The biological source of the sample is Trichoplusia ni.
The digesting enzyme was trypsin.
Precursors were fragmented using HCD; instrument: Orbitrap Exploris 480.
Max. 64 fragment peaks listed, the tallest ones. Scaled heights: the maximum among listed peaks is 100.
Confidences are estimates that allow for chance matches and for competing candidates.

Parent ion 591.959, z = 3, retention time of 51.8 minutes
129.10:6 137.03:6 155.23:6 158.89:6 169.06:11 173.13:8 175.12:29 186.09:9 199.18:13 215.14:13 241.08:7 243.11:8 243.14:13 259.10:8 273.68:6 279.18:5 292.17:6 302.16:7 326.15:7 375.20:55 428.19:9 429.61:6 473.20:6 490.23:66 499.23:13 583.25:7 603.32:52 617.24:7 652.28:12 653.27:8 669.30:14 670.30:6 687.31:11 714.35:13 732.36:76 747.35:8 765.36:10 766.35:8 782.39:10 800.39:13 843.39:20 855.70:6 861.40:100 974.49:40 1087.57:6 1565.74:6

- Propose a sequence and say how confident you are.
    ANQNATSLLEELDAER - 99%

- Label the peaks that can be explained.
  b2-NH3 169.06, y1 175.12, b2 186.09, LE-CO internal 215.14, EE-H2O internal 241.08, NQ internal 243.11, LE internal 243.14, EE internal 259.10, y5++ 302.16, y3 375.20, b4 428.19, y4-NH3 473.20, y4 490.23, b5 499.23, b6-NH3 583.25, y5 603.32, b7-H2O 669.30, b7 687.31, y6-H2O 714.35, y6 732.36, b8-H2O 782.39, b8 800.39, y7-H2O 843.39, y7 861.40, y8 974.49, y9 1087.57